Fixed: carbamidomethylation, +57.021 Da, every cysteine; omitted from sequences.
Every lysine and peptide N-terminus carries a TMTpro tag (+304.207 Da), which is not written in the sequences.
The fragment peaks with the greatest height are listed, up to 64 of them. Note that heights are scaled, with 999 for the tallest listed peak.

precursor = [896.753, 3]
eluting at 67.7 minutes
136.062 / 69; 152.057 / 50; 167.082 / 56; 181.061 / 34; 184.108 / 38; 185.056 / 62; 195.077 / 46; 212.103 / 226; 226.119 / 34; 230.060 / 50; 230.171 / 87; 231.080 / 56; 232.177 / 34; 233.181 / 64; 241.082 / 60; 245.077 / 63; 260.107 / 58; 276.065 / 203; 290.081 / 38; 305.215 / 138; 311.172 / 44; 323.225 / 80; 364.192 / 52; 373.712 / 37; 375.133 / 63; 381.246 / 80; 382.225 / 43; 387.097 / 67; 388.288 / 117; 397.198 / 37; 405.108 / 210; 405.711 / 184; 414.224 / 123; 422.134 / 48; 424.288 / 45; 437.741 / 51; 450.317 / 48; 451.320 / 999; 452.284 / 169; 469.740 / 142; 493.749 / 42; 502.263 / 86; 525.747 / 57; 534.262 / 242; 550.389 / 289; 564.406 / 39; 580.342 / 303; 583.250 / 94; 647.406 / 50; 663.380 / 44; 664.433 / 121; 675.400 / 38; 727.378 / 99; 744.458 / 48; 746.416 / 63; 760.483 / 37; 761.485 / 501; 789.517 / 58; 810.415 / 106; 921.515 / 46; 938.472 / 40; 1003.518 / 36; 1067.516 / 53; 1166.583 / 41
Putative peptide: FQM[Oxidation]T[Phospho]QEVVCDECPNVK
Assignment confidence: confident, 99%
Other possibilities: none
PTMs: oxidation on M3 and phosphorylation on T4
Elemental formula: C98[13C]14H181N24[15N]4O39PS3
Calculated mass: 2687.2292 Da
Intensity explained: 63%
Bonds covered: 8 of 15
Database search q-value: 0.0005
From protein: DnaJ homolog subfamily B member 11 (Dnajb11, Q99KV1)
Interpreted peaks:
y1 451.320
y2 550.389
y3 664.433
y4 761.485
y4^2 381.246
y5 921.515
b1 452.284
b2 580.342
b3 727.378
y3-NH3 647.406
y4-NH3 744.458
b3-CH4SO 663.380
b4-H3PO4 810.415
b5-H3PO4 938.472
b6-H3PO4 1067.516
b7-H3PO4 1166.583
a1 424.288
int(PN-CO) 184.108
int(PN) 212.103
int(DE) 245.077
int(VC) 260.107
int(CD) 276.065
int(EC) 290.081
int(PNV) 311.172
int(VCD) 375.133
int(CDE-H2O) 387.097
int(CDE) 405.108
tag ion 305.215

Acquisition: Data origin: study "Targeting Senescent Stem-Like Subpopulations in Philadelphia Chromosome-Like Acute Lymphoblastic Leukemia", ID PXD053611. The analysed material came from Mus musculus. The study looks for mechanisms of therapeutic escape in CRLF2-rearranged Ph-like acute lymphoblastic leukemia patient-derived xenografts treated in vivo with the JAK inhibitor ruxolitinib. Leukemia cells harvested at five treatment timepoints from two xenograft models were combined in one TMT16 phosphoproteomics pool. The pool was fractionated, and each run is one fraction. Experimental condition: run type: fraction series; material: leukemia cells from xenograft; health: CRLF2-rearranged Ph-like B-cell acute lymphoblastic leukemia; treatment: ruxolitinib in vivo; extract: TiO2 phosphopeptide enrichment; mixed channels: ruxolitinib 0, 3, 7, 28, 56 days in two xenograft models; fraction: 4. Cleavage enzyme: trypsin. Instrument used: Q Exactive HF. Fragmentation used: HCD.